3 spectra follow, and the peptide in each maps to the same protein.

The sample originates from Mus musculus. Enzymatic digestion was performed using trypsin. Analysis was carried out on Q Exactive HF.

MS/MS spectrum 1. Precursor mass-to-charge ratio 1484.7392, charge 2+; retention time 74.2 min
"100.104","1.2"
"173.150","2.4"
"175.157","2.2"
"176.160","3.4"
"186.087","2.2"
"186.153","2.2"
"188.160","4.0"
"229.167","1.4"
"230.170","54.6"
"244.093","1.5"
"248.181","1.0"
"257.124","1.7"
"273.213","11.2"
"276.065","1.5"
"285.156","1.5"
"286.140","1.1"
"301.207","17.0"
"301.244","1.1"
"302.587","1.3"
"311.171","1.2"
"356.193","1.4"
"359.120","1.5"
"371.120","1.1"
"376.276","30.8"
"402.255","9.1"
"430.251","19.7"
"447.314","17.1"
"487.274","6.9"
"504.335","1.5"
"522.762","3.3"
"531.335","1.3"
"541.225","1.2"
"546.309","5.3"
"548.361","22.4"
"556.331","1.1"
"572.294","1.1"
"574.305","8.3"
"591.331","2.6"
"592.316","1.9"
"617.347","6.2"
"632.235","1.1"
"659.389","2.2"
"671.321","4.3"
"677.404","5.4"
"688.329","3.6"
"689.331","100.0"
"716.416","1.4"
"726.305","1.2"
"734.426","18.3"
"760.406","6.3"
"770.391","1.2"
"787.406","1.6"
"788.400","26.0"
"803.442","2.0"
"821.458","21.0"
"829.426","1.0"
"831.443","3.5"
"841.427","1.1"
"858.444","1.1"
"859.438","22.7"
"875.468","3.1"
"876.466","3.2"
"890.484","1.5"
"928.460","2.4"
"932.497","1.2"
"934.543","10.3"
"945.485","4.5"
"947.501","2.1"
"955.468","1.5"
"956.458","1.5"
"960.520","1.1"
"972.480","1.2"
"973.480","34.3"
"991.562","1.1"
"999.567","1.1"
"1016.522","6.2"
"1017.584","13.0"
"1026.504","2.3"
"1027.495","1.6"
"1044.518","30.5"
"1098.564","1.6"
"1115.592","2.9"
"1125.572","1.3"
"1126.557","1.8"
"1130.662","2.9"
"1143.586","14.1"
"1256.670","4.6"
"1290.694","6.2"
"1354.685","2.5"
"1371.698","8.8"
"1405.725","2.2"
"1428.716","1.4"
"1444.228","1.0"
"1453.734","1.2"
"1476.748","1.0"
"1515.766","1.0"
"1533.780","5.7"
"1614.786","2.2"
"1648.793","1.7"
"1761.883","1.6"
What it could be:
1. [+229.1629]-AEGSDVANAVLDGADC[+57.0215]IM[+15.9949]LSGETAK[+229.1629] (0.99)
Fragment ions: y1 = 376.276 | y2 = 447.314 | y3 = 548.361 | y4 = 677.404 | y5 = 734.426 | y6 = 821.458 | y7 = 934.543 | y10 = 1354.685 | b1 = 301.207 | b2 = 430.251 | b3 = 487.274 | b4 = 574.305 | b5 = 689.331 | b6 = 788.400 | b7 = 859.438 | b8 = 973.480 | b9 = 1044.518 | b10 = 1143.586 | b11 = 1256.670 | b12 = 1371.698 | b13 = 1428.716 | b15 = 1614.786 | y3-17 = 531.335 | y4-18 = 659.389 | y5-18 = 716.416 | y6-18 = 803.442 | y8-64 = 1017.584 | y9-64 = 1130.662 | y10-64 = 1290.694 | y11-64 = 1405.725 | y13-64 = 1533.780 | y15-64 = 1761.883 | b5-18 = 671.321 | b6-18 = 770.391 | b7-18 = 841.427 | b8-18 = 955.468 | b8-17 = 956.458 | b9-18 = 1026.504 | b9-17 = 1027.495 | b10-18 = 1125.572 | b10-17 = 1126.557 | a1 = 273.213 | a2 = 402.255 | a4 = 546.309 | a6 = 760.406 | a7 = 831.443 | a8 = 945.485 | a9 = 1016.522 | a10 = 1115.592 | int. AN = 186.087 | int. DGA = 244.093 | int. ANA = 257.124 | int. DC[+57.0215] = 276.065 | int. VAN = 285.156 | int. DVA = 286.140 | int. VANA = 356.193 | int. DGAD = 359.120 | tag ion = 230.170

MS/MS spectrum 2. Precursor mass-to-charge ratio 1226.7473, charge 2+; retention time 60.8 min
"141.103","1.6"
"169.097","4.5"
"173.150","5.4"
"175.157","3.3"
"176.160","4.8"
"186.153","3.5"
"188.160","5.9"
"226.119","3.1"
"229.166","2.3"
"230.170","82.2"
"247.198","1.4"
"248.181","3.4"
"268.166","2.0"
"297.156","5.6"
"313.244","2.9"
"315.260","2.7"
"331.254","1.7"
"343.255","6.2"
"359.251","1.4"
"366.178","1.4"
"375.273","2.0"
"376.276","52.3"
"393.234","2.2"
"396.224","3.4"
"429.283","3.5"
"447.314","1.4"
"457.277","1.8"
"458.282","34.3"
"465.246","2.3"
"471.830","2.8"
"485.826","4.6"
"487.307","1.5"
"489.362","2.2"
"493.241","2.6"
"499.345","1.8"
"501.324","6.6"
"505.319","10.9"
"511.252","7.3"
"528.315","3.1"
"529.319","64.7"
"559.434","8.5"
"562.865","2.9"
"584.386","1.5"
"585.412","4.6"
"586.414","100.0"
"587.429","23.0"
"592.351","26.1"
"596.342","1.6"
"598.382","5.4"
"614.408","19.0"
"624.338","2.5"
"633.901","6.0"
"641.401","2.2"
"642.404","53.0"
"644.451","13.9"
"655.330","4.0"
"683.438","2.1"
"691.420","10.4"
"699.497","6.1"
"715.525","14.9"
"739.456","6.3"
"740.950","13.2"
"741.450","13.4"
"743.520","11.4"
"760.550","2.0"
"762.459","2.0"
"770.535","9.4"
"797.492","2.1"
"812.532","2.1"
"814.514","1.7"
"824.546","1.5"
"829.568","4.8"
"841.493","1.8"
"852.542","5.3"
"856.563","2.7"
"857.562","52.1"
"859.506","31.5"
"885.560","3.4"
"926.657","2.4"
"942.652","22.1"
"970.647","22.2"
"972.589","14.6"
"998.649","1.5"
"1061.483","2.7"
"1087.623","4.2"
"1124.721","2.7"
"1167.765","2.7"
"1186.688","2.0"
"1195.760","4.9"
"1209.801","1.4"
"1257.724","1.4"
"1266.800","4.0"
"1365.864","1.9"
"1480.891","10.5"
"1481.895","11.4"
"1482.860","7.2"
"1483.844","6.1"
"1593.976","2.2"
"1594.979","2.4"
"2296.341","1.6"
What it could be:
1. [+229.1629]-K[+229.1629]GVNLPGAAVDLPAVSEK[+229.1629] (0.99)
Fragment ions: y1 = 376.276 | y2 = 505.319 | y3 = 592.351 | y4 = 691.420 | y5 = 762.459 | y6 = 859.506 | y7 = 972.589 | y8 = 1087.623 | y9 = 1186.688 | y10 = 1257.724 | b1 = 587.429 | b2 = 644.451 | b3 = 743.520 | b4 = 857.562 | b5 = 970.647 | b7 = 1124.721 | b8 = 1195.760 | b9 = 1266.800 | b9^2+ = 633.901 | b10 = 1365.864 | b10^2+ = 683.438 | b11 = 1480.891 | b11^2+ = 740.950 | b12 = 1593.976 | b12^2+ = 797.492 | y1-17 = 359.251 | y2-18 = 487.307 | y6-18 = 841.493 | a1 = 559.434 | a3 = 715.525 | a4 = 829.568 | a5 = 942.652 | a8 = 1167.765 | int. PGA = 226.119 | int. LPG = 268.166 | int. PGAA = 297.156 | int. PGAAV = 396.224 | int. PGAAVD = 511.252 | tag ion = 230.170 | b11^2+ iso1 = 741.450 | b11 iso1 = 1481.895 | b12 iso1 = 1594.979

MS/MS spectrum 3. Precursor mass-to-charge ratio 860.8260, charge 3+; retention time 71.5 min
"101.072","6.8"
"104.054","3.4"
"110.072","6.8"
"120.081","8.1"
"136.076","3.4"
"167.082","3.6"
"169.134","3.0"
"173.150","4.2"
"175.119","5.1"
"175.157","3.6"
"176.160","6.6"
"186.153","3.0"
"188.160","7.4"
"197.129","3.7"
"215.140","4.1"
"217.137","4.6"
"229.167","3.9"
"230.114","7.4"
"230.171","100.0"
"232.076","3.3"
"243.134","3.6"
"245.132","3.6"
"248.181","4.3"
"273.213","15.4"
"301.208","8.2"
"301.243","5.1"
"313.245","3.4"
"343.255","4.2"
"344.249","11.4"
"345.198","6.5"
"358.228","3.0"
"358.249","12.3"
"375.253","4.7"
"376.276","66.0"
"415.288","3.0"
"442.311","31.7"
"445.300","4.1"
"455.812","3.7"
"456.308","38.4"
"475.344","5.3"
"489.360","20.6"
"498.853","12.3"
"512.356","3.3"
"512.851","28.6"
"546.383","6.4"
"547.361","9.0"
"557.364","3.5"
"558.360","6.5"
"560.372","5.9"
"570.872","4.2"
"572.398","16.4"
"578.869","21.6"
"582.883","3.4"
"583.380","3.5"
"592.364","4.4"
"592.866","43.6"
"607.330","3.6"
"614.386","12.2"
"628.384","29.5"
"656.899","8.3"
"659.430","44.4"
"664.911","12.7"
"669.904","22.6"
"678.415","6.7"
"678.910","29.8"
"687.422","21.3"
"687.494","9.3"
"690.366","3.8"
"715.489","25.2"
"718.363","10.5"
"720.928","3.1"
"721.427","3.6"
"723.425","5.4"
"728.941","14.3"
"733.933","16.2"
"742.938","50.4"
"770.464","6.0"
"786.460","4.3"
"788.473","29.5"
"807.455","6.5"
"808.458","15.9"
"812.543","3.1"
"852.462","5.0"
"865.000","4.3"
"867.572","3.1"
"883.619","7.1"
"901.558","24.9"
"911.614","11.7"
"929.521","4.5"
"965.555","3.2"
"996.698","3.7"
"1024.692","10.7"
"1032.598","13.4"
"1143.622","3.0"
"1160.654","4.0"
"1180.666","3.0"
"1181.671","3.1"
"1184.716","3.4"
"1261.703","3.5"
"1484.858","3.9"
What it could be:
1. [+229.1629]-AGK[+229.1629]PVIC[+57.0215]ATQMLESM[+15.9949]IK[+229.1629] (0.99)
Fragment ions: y1 = 376.276 | y2 = 489.360 | y4 = 723.425 | y6 = 965.555 | b1 = 301.208 | b2 = 358.228 | b3 = 715.489 | b3^2+ = 358.249 | b4 = 812.543 | b5 = 911.614 | b5^2+ = 456.308 | b6 = 1024.692 | b6^2+ = 512.851 | b7 = 1184.716 | b7^2+ = 592.866 | b8^2+ = 628.384 | b9^2+ = 678.910 | b10 = 1484.858 | b10^2+ = 742.938 | b11^2+ = 808.458 | b12^2+ = 865.000 | b13^2+ = 929.521 | y3-64 = 572.398 | y4-64 = 659.430 | y5-64 = 788.473 | y6-64 = 901.558 | y7-64 = 1032.598 | y8-64 = 1160.654 | y9-64 = 1261.703 | y10-17^2+ = 690.366 | b9-18^2+ = 669.904 | b10-18^2+ = 733.933 | a1 = 273.213 | a3 = 687.494 | a5 = 883.619 | a6 = 996.698 | int. PV-28 = 169.134 | int. PV = 197.129 | int. LE-28 = 215.140 | int. ML-28 = 217.137 | int. TQ = 230.114 | int. C[+57.0215]A = 232.076 | int. LE = 243.134 | int. ML = 245.132 | int. GK[+229.1629] = 415.288 | imm Q = 101.072 | imm M = 104.054 | tag ion = 230.171

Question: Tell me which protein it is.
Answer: Pyruvate kinase PKM (Pkm, P52480).

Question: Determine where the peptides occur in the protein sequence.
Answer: KGVNLPGAAVDLPAVSEK (207-224), AGKPVICATQMLESMIK (320-336), AEGSDVANAVLDGADCIMLSGETAK (343-367).

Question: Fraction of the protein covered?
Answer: That is 60 of 531 residues, so 11%.